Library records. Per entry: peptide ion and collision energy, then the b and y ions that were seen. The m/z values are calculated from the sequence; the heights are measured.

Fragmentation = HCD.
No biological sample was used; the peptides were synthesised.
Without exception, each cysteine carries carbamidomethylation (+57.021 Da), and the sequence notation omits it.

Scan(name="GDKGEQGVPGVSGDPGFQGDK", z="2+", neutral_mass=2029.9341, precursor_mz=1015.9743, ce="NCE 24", m_z=[319.161, 358.172, 447.220, 487.215, 615.273, 651.310, 672.295, 748.362, 771.363, 863.389, 868.416, 920.411, 929.950, 942.922, 1007.443, 1024.506, 1111.538, 1163.533, 1260.585, 1283.586, 1359.654, 1416.675, 1544.734, 1712.787, 1730.798], I=[50, 10, 30, 60, 70, 10, 20, 1000, 760, 20, 20, 40, 70, 50, 270, 130, 40, 20, 810, 540, 20, 40, 20, 20, 10], ann=["y3", "b4", "y4", "b5", "b6", "y6", "b7", "y7", "b8", "y8", "b9", "y9", "y19^2", "b20^2", "y10", "b11", "b12", "y12", "y13", "b14", "y14", "y15", "y16", "b18", "y18"])

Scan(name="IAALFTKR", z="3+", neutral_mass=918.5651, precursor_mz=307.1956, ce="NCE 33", m_z=[175.119, 185.128, 256.166, 276.169, 303.214, 332.711, 368.229, 404.262, 551.330, 664.414, 735.451], I=[430, 90, 70, 150, 90, 120, 60, 570, 1000, 360, 60], ann=["y1", "b2", "b3", "y4^2", "y2", "y5^2", "y6^2", "y3", "y4", "y5", "y6"])

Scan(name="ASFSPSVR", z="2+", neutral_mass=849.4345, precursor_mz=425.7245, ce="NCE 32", m_z=[159.076, 175.119, 229.640, 273.156, 274.187, 361.219, 458.272, 545.304, 692.373, 779.405], I=[170, 190, 300, 20, 30, 80, 1000, 900, 580, 120], ann=["b2", "y1", "y4^2", "y5^2", "y2", "y3", "y4", "y5", "y6", "y7"])

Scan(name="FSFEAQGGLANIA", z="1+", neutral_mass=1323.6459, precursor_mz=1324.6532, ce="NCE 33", m_z=[203.139, 235.108, 511.219, 582.256, 710.314, 767.336, 824.357, 937.441, 1008.479], I=[110, 1000, 710, 630, 360, 270, 290, 260, 260], ann=["y2", "b2", "b4", "b5", "b6", "b7", "b8", "b9", "b10"])

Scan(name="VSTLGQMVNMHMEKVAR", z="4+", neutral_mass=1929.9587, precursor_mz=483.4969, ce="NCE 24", m_z=[175.119, 187.108, 288.155, 372.520, 401.239, 405.543, 435.734, 449.223, 491.909, 501.255, 510.916, 548.611, 558.276, 582.293, 586.320, 602.362, 607.810, 611.304, 673.331, 717.360, 733.403, 737.360, 765.871, 822.413, 870.461], I=[10, 220, 30, 30, 30, 60, 90, 80, 60, 100, 250, 350, 810, 400, 120, 10, 620, 380, 650, 70, 30, 100, 1000, 180, 10], ann=["y1", "b2", "b3", "y9^3", "b4", "y10^3", "y7^2", "y11^3", "y12^3", "y8^2", "y13^3", "y14^3", "y9^2", "y15^3", "b6", "y5", "y10^2", "y16^3", "y11^2", "b7", "y6", "y12^2", "y13^2", "y14^2", "y7"])

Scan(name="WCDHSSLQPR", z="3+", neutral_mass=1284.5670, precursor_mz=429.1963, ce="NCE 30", m_z=[175.119, 257.161, 272.172, 300.105, 400.230, 412.722, 470.236, 513.314, 550.251, 600.346, 687.378, 824.437], I=[510, 20, 770, 20, 400, 480, 150, 350, 880, 660, 1000, 150], ann=["y1", "y4^2", "y2", "b4^2", "y3", "y7^2", "y8^2", "y4", "y9^2", "y5", "y6", "y7"])